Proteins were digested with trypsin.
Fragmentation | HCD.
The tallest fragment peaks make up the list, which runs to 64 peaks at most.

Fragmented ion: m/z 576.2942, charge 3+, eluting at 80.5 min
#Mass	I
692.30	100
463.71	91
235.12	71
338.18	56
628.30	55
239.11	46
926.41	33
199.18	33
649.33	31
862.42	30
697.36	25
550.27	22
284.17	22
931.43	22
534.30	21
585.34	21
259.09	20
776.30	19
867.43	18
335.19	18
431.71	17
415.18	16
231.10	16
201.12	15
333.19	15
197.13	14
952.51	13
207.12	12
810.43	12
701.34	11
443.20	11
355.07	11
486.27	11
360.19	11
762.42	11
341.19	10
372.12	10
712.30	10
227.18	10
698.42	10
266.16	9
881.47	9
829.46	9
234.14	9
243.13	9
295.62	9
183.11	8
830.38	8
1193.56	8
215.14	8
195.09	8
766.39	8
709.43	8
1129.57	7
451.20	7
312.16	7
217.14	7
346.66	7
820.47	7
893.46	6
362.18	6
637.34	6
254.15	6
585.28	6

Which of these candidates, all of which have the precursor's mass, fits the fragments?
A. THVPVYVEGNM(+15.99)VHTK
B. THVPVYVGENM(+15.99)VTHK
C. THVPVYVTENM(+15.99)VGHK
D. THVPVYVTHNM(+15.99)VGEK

Pick C, THVPVYVTENM(+15.99)VGHK.

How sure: 0.90
Annotated peaks: 239.11: b_2; 266.16: y_2-H2O; 284.17: y_2; 338.18: b_3; 341.19: y_3; 534.30: b_5; 637.34: y_6-CH4SO; 697.36: b_6; 701.34: y_6; 766.39: y_7-CH4SO; 830.38: y_7; 867.43: y_8-CH4SO; 931.43: y_8; 1129.57: y_10-CH4SO; 1193.56: y_10